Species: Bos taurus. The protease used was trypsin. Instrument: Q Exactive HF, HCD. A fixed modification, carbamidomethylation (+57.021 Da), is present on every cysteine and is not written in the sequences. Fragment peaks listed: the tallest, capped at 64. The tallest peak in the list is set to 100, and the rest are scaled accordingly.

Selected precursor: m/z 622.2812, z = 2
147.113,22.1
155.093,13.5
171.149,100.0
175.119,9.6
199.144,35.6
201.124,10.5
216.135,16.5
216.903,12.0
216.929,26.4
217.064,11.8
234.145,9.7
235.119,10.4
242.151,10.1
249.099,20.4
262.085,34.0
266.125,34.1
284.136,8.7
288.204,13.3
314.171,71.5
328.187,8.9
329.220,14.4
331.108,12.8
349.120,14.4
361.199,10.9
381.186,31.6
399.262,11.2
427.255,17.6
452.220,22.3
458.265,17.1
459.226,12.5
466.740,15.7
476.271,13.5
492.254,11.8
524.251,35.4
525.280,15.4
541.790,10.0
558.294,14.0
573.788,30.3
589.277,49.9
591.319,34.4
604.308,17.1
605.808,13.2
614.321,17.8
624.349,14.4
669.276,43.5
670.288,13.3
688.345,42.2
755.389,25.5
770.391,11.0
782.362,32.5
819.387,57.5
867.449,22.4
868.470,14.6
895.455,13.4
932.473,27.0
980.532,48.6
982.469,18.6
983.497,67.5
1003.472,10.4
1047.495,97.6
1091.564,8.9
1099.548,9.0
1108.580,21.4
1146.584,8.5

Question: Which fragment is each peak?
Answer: 284.136 (y2) | 381.186 (y3) | 452.220 (y4) | 669.276 (y6) | 782.362 (y7) | 895.455 (y8) | 982.469 (y9) | 262.085 (b2) | 349.120 (b3) | 266.125 (y2-18) | 331.108 (b3-18)

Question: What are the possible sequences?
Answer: M(ox)NSLLGCAPHQ
Confidence: 99%

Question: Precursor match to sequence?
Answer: Since the calculated m/z is 622.2815, the error works out to -0.5 ppm.

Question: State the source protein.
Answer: Hemopexin (HPX, Q3SZV7), residues 447 to 457.

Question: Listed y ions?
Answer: y2, y3, y4, y6, y7, y8 and y9.